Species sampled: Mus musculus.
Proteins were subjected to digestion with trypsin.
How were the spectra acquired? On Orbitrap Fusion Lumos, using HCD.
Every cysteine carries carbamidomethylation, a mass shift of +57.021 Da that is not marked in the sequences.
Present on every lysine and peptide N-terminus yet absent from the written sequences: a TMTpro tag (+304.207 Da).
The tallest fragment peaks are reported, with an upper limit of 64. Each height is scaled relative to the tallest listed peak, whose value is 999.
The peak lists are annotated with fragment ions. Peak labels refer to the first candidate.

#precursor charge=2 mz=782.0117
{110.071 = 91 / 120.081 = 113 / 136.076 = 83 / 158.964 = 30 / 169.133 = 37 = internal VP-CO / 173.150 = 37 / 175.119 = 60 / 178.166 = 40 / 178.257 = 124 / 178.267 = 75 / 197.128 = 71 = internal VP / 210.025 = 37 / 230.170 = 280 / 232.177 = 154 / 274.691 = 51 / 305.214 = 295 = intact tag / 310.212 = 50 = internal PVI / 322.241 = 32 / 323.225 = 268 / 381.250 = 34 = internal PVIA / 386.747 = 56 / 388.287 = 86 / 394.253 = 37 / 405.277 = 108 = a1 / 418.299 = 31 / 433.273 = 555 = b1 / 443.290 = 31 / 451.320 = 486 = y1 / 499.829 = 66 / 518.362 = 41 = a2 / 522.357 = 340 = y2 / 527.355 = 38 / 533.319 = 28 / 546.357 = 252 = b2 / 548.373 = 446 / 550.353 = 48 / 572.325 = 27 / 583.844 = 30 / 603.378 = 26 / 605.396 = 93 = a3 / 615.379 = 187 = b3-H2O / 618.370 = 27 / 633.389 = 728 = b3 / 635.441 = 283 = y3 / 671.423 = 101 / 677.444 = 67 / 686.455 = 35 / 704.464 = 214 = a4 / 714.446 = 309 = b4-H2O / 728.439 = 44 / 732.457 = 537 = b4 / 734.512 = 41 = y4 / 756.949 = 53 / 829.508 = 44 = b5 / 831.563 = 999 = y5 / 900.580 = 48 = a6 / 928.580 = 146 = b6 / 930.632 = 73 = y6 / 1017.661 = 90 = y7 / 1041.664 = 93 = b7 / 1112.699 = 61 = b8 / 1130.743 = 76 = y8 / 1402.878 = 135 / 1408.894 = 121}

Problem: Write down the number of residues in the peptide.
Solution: It contains 9 residues.

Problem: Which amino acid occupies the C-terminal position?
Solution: Lysine, i.e. K.

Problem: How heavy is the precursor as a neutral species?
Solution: 1562.009 Da, calculated as (m/z − 1.00728) × 2.

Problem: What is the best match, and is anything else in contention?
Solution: QLSVPVIAK
Assignment confidence: near certain

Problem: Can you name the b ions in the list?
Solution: b1, b2, b3, b4, b5, b6, b7 and b8.

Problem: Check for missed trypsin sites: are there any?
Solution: No missed sites.

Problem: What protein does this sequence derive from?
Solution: Titin (Ttn, A2ASS6), residues 23923 to 23931.